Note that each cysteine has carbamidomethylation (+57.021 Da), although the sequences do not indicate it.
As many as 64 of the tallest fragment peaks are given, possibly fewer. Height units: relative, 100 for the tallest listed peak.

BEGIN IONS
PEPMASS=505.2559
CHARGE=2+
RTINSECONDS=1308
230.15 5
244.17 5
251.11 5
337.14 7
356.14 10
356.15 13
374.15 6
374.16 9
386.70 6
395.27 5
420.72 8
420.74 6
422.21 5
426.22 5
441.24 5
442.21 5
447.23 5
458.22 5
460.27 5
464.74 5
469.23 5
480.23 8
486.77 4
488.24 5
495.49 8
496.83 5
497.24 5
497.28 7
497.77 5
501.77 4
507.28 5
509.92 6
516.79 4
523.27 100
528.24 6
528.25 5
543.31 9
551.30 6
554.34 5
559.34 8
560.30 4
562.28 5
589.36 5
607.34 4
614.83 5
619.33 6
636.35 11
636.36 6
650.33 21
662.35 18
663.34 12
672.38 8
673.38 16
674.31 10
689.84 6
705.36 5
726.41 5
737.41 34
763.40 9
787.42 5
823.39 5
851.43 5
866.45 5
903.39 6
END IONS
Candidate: (+42.01)-TETLPNHR (high)
Mods: acetylation on the N-terminus
Calculated monoisotopic mass: 1008.4989 Da
Precursor mass error: -1.6 ppm
Cleavages seen: 5 of 7
From protein: Vitamin B12 import ATP-binding protein BtuD (NEF87_000119, A0ABY6HMN1)
Protein positions: 2-9
Species: Candidatus Lokiarchaeum
Order not shown by the fragments: N6-R8
Marked peaks:
356.15 → b_3-H2O
374.16 → b_3
426.22 → y_3
469.23 → b_4-H2O
523.27 → y_4
619.33 → y_5-NH3
636.36 → y_5
737.41 → y_6
866.45 → y_7

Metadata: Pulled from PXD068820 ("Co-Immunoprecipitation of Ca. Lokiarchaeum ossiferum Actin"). The sample material stems from Candidatus Lokiarchaeum ossiferum. Sample conditions: material: formaldehyde-crosslinked cell lysate; treatment: IgG beads (control); extract: immunoprecipitation, on-bead digest. Protein digestion was performed with trypsin. The experiment used timsTOF HT as its mass spectrometer.